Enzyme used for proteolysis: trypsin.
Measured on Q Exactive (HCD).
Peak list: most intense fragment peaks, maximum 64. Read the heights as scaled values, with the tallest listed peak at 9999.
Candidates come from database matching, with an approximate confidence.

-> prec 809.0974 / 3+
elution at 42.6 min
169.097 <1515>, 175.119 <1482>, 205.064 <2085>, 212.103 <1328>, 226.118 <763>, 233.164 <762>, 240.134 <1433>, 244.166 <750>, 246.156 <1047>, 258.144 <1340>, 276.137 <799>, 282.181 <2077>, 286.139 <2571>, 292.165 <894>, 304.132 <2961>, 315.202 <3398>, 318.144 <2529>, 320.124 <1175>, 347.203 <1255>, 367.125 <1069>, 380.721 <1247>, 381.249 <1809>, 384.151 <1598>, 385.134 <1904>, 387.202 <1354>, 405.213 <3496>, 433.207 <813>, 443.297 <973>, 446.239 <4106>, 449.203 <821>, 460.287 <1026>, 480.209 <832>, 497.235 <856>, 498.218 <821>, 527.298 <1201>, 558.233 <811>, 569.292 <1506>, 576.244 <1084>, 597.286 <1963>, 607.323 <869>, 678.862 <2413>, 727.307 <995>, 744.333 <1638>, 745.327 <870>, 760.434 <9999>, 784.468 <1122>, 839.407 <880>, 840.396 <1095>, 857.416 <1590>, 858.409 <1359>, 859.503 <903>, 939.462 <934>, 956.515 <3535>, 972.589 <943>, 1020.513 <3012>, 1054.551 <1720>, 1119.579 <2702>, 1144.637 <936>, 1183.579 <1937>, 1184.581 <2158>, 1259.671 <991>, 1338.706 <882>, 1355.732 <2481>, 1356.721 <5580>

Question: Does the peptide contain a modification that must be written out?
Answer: Yes, modified as follows: oxidation on M1 and deamidation on N13.

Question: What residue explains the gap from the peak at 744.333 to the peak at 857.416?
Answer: The match is leucine or isoleucine (L/I): gap 113.083, residue mass 113.084.

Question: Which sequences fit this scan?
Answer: M(+15.99)GVNGTPAIVLPN(+0.98)GDLVPGYKPAK
Conf.: 0.98
Alternative assignments: none close

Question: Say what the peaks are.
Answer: b2+ (205.064) | b3-CH4SO+ (240.134) | a3+ (276.137) | internal-PAI (282.181) | internal-GDL (286.139) | b3+ (304.132) | y3+ (315.202) | internal-PGY (318.144) | y7++ (380.721) | internal-PAIV (381.249) | internal-PN(+0.98)GD (385.134) | y4+ (443.297) | internal-PGYK (446.239) | internal-PN(+0.98)GDL (498.218) | b6-H2O+ (558.233) | b6+ (576.244) | internal-PN(+0.98)GDLV (597.286) | y13++ (678.862) | b8-NH3+ (727.307) | b8+ (744.333) | y7+ (760.434) | b9-H2O+ (839.407) | b9-NH3+ (840.396) | b9+ (857.416) | y8+ (859.503) | b10-NH3+ (939.462) | y9+ (972.589) | y11+ (1144.637) | y12+ (1259.671) | y13-H2O+ (1338.706) | y13+ (1356.721)

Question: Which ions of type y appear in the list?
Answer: y3, y4, y7, y8, y9, y11, y12 and y13.